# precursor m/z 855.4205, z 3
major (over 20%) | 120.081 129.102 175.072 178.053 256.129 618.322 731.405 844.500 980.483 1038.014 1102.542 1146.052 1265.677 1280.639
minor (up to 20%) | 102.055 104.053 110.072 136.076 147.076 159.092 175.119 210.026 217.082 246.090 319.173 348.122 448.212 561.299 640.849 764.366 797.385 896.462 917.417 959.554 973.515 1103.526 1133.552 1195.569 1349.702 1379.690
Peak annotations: y1+ +R = 175.119, y3+ +SG = 319.173, y4+ +E = 448.212, y5+ +L = 561.299, y6+ +G = 618.322, y7+ +L = 731.405, y8+ +L = 844.500, y9+ +E = 973.515, y10+ +C[Carbamidomethyl] = 1133.552, y11+ +F = 1280.639, y12+ +V = 1379.690, y17++ = 980.483, y18++ +D = 1038.014, y19++ +E = 1102.542, y20++ +S = 1146.052, y20+++ = 764.366, b2+ +SS = 175.072, b16++ = 917.417, b22++ = 1195.569, b3-H2O+ = 256.129, a2+ = 147.076, internal-SE = 217.082, Imm-E = 102.055, Imm-H = 110.072, Imm-F = 120.081
Rank 1: SSVSEDDSHLKVFC[Carbamidomethyl]ELLGLESGR (prob. 99%)
Theoretical neutral mass: 2563.2224 Da | Backbone bonds with an ion: 16 of 22 | Precursor neutral mass: 2563.240 Da | Stretches of unproven order: D7-K11, S21-G22

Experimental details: Taxon: Homo sapiens. Sample details: strain: HUVEC; material: endothelial cell lysate immunoprecipitate; method: nanoLC-MS/MS Q Exactive, label-free DDA. The enzyme used for digestion was trypsin. The experiment used HCD for fragmentation.